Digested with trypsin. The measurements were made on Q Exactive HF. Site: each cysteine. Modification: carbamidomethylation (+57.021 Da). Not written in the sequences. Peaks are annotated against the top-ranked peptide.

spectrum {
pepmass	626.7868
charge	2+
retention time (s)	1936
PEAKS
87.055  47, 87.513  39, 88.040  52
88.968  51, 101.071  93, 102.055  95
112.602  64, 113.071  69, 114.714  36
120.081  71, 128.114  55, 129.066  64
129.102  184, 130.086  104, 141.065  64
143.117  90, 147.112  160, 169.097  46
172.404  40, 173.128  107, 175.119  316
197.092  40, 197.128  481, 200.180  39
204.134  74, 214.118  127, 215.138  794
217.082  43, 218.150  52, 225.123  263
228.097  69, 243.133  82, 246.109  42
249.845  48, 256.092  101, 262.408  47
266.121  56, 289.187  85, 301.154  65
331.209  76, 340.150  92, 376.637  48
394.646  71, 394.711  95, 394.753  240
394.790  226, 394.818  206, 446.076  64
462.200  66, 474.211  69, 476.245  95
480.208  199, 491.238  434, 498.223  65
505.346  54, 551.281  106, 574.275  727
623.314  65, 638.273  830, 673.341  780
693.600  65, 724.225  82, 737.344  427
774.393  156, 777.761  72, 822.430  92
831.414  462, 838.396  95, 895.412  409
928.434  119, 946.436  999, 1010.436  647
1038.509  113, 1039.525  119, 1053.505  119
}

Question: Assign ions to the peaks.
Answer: {"175.119": "y1 +R", "331.209": "y3 +GV", "491.238": "y4 +C", "638.273": "y5 +M[Oxidation]", "737.344": "y6 +V", "838.396": "y7 +T", "895.412": "y8 +G", "1010.436": "y9 +D", "243.133": "b2 +EL", "474.211": "y4-NH3", "574.275": "y5-CH4SO", "673.341": "y6-CH4SO", "774.393": "y7-CH4SO", "831.414": "y8-CH4SO", "946.436": "y9-CH4SO", "225.123": "b2-H2O", "340.150": "b3-H2O", "498.223": "b5-H2O", "102.055": "a1", "215.138": "a2", "88.040": "imm(D)"}

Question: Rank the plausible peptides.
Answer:
  ELDGTVM[Oxidation]CGVR [99%]

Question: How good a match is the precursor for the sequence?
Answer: With a calculated m/z of 626.7867, the error comes to +0.2 ppm.

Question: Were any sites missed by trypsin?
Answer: No missed sites.